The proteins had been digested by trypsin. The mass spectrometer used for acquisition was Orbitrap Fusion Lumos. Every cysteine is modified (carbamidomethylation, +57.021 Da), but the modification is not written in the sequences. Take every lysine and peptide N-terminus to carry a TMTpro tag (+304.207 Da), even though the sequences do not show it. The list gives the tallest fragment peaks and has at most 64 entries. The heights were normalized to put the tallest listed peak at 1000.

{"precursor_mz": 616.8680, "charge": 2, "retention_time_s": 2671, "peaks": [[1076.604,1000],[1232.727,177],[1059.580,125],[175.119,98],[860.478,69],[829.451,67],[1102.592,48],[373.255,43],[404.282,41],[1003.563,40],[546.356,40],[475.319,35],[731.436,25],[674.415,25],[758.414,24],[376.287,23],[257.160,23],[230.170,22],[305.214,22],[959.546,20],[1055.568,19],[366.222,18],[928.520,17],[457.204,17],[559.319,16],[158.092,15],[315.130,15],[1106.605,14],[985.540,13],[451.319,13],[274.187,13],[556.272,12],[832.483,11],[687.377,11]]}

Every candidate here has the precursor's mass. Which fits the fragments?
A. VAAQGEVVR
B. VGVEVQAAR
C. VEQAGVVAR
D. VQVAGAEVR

A, sequence VAAQGEVVR.

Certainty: secure, 99%
Annotation: y1 at 175.119, y2 at 274.187, y3 at 373.255, y5 at 559.319, y6 at 687.377, y7 at 758.414, y8 at 829.451, b1 at 404.282, b2 at 475.319, b3 at 546.356, b4 at 674.415, b5 at 731.436, b6 at 860.478, b7 at 959.546, y1-NH3 at 158.092, y2-NH3 at 257.160, a1 at 376.287, a6 at 832.483, parent at 1232.727, int(QGE) at 315.130, intact tag at 305.214